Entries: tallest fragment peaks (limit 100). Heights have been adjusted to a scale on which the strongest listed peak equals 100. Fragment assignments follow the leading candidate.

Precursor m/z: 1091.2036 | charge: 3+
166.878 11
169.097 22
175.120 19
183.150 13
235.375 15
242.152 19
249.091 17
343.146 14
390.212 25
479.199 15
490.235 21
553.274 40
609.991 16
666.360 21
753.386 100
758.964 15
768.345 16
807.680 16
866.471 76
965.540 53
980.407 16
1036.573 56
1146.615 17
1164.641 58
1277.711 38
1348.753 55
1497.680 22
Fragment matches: y1+ 175.12; y4+ 390.21; y5+ 553.27; y6+ 666.36; y7+ 753.39; y8+ 866.47; y9+ 965.54; y10+ 1036.57; y11+ 1164.64; y12+ 1277.71; y13+ 1348.75; b2+ 249.09; b4+ 490.24; b6+ 768.35; y11-H2O+ 1146.62; b8-H2O+ 980.41; int PA 169.10; int QI 242.15; int PAM(ox)Y 479.20
First choice: M(ox)TQIMFETFNSPAM(ox)YVAIQAVLSLYASGR
Probability correct: 70%
Alternative assignments: MTQIM(ox)FETFNSPAM(ox)YVAIQAVLSLYASGR, 20%; M(ox)TQIM(ox)FETFNSPAMYVAIQAVLSLYASGR, 5%

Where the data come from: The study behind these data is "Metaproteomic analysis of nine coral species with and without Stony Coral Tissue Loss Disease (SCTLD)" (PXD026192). Recorded for this sample: organism: Pseudodiploria strigosa; material: coral nubbin (tissue with skeleton). The proteins underwent trypsin digestion. The peptides were measured on Orbitrap Fusion Lumos.